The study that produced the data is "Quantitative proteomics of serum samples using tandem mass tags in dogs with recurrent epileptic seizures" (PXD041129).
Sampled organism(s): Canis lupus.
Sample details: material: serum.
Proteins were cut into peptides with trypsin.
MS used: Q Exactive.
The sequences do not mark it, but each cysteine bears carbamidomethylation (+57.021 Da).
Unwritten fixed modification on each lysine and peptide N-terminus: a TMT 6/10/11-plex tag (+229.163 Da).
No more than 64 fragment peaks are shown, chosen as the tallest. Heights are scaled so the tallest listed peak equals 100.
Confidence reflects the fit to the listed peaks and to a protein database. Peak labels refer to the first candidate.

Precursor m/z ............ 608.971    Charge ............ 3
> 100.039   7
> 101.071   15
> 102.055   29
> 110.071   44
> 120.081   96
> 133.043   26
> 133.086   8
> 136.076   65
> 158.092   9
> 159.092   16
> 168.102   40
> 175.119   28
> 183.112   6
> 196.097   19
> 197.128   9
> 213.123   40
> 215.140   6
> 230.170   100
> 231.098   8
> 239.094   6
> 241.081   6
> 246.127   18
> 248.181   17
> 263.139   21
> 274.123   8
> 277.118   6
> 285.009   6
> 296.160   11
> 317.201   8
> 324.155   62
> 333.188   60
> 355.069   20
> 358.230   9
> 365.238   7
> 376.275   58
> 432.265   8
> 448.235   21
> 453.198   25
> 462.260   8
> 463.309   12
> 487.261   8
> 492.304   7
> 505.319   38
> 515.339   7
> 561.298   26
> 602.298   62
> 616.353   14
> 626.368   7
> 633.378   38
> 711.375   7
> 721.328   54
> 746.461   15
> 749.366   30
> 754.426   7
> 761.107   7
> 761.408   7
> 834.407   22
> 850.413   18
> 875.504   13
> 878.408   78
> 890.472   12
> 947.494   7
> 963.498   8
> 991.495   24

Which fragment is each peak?
y1 = 175.12, y3 = 333.19, y5 = 561.30, y6 = 721.33, y7 = 834.41, y8 = 947.49, b1 = 358.23, b3 = 602.30, b4 = 749.37, b5 = 878.41, b6 = 991.50, y1-NH3 = 158.09, a5 = 850.41, a6 = 963.50, Q immonium = 101.07, E immonium = 102.06, F immonium = 120.08, C(cam) immonium = 133.04, intact tag = 230.17

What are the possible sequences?
QEDFELLCLDGTR
ID confidence: 0.99